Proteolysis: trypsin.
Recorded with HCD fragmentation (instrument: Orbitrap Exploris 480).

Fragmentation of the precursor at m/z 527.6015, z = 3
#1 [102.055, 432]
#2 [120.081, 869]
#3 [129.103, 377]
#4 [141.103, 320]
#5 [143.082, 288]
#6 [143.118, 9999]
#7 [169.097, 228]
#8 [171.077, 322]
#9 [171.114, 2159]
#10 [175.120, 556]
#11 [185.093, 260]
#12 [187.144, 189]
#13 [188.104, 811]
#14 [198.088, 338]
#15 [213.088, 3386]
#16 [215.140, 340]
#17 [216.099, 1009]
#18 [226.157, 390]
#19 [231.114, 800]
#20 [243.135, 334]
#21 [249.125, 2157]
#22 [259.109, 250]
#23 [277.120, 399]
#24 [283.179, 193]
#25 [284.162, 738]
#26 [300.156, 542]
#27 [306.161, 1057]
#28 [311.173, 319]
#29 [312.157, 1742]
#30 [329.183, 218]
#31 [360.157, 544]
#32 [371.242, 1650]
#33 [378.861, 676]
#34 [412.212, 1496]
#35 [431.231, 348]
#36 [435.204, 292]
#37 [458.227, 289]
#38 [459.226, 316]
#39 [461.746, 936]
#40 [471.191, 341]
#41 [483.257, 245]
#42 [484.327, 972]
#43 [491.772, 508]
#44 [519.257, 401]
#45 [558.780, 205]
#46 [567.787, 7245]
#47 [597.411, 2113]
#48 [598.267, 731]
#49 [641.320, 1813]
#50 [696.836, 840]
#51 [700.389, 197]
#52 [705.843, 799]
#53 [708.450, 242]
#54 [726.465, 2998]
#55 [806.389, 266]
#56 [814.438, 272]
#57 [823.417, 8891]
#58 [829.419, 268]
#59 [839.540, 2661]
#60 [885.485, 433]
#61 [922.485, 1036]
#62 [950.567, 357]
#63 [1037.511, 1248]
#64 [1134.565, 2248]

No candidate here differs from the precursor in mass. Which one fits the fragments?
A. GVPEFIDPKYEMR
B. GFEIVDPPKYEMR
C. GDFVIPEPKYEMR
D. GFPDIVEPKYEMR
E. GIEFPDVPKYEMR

Chosen: E (GIEFPDVPKYEMR). Matches among the b and y ions: 6 for A, 8 for B, 6 for C, 6 for D and 16 for E.

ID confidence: 99%
Fragment assignments:
175.12	y1
306.16	y2
435.20	y3
598.27	y4
823.42	y6
412.21	y6^2+
922.49	y7
461.75	y7^2+
1037.51	y8
519.26	y8^2+
1134.57	y9
567.79	y9^2+
641.32	y10^2+
705.84	y11^2+
171.11	b2
300.16	b3
806.39	y6-NH3
558.78	y9-H2O^2+
696.84	y11-H2O^2+
483.26	b9-H2O^2+
143.12	a2
185.09	int. PD-CO
213.09	int. PD
215.14	int. IE-CO
226.16	int. PK
243.14	int. IE
249.13	int. EF-CO
259.11	int. EF-H2O
277.12	int. EF
312.16	int. PDV
360.16	int. FPD
459.23	int. FPDV
102.06	imm. E
120.08	imm. F
Likely also present: NTLELIPVR (2+, m/z 527.82): b2 216.10, b3 329.18, y3 371.24, b4 458.23, y4 484.33, y5 597.41, y7 839.54